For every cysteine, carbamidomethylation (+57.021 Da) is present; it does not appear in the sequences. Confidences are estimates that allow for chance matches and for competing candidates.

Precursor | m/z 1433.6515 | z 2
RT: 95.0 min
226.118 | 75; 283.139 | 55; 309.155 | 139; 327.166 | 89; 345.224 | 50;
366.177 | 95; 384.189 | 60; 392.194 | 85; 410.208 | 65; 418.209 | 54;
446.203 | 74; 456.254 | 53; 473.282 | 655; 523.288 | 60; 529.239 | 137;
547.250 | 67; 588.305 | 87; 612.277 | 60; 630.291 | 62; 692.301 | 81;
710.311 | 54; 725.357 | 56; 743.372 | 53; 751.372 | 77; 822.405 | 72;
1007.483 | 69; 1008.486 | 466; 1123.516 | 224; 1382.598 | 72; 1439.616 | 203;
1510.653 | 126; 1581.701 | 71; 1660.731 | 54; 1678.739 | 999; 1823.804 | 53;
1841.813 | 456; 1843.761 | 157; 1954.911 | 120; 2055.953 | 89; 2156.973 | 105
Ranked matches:
* YTYGPGATTIYPAAGGSDDWAYDQGIR, 99%
Explained intensity: 78%; Neutral mass: 2865.288 Da; Order not fixed by the main ion series: Y1-A7, G16-D18, G25-R27
Fragment assignments:
226.118 | 75 internal PGA; 283.139 | 55 internal GPGA; 309.155 | 139 unassigned; 327.166 | 89 internal PGAT; 345.224 | 50 y3;
366.177 | 95 unassigned; 384.189 | 60 unassigned; 392.194 | 85 unassigned; 410.208 | 65 unassigned; 418.209 | 54 unassigned;
446.203 | 74 unassigned; 456.254 | 53 y4-NH3; 473.282 | 655 y4; 523.288 | 60 unassigned; 529.239 | 137 unassigned;
547.250 | 67 unassigned; 588.305 | 87 y5; 612.277 | 60 unassigned; 630.291 | 62 unassigned; 692.301 | 81 b7-H2O;
710.311 | 54 b7; 725.357 | 56 unassigned; 743.372 | 53 unassigned; 751.372 | 77 y6; 822.405 | 72 y7;
1007.483 | 69 b10-H2O; 1008.486 | 466 y8; 1123.516 | 224 y9; 1382.598 | 72 y12; 1439.616 | 203 y13;
1510.653 | 126 y14; 1581.701 | 71 y15; 1660.731 | 54 y16-H2O; 1678.739 | 999 y16; 1823.804 | 53 y17-H2O;
1841.813 | 456 y17; 1843.761 | 157 unassigned; 1954.911 | 120 y18; 2055.953 | 89 y19; 2156.973 | 105 y20

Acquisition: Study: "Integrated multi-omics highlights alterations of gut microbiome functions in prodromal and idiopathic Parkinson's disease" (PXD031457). Recorded for this sample: organism: human gut metagenome; material: feces. Proteins were proteolysed with trypsin. Recorded on Q Exactive HF.